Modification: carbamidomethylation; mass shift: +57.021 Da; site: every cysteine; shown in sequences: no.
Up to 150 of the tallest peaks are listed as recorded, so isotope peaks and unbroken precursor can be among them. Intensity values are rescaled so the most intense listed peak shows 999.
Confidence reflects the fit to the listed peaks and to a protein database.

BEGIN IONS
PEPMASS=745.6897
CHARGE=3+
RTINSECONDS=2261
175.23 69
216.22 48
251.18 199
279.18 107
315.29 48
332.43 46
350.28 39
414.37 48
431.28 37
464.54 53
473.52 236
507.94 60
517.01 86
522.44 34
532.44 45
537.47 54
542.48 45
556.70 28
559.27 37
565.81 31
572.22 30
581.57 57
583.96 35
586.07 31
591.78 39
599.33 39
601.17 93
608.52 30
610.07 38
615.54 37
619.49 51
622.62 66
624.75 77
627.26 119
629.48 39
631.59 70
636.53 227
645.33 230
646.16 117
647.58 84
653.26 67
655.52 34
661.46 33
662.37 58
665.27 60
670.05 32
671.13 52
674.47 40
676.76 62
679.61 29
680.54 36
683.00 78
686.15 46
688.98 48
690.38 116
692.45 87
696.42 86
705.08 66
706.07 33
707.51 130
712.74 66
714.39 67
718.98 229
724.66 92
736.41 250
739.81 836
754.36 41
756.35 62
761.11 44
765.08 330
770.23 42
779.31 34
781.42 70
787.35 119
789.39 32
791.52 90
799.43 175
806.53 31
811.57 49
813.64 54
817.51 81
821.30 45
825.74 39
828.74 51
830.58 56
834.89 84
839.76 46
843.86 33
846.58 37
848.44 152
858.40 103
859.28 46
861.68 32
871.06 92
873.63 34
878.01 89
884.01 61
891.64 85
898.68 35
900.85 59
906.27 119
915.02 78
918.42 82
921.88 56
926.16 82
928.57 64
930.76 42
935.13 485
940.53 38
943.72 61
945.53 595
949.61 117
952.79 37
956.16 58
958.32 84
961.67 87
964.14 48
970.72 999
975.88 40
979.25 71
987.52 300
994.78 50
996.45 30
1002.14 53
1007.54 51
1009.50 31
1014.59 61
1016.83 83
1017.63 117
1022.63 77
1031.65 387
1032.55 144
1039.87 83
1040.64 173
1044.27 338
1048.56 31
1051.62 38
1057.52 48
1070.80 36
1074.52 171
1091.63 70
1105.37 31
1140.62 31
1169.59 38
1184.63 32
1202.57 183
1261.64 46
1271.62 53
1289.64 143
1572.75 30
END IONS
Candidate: MFAGGSRPSTGGSSRYVTSSSR (0.99)
Formula: C91H147N31O33S; Error: -1.1 ppm; Bond coverage: 8 of 21; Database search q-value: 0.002; Protein: Vimentin (VIM, A0A6J0UNM8); Stretches of unproven order: M1-F2, G4-R7, P8-S9, T10-R15, T18-S20, S21-R22
Peak identities:
a2 251.18
b2 279.18
b3 350.28
y5 537.47
y6 636.53
b7-NH3 690.38
b7 707.51
b15++ 718.98
precursor-H2O+++ 739.81
y15++ 765.08
b8-NH3 787.35
b16-H2O++ 791.52
y7 799.43
b9 891.64
y18-H2O++ 906.27
b20++ 987.52

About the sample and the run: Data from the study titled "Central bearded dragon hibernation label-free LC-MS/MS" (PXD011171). Sample: Pogona vitticeps. Tissue homogenized in RIPA buffer with protease inhibitors, trypsin digestion, nanoLC C18 60 min gradient, Orbitrap Fusion Lumos positive DDA, HCD with ion-trap MS2, label-free quantification, Mascot search. Peptides were produced with trypsin as the protease. Acquired on Orbitrap Fusion Lumos. Fragment m/z values are accurate only to about 0.5.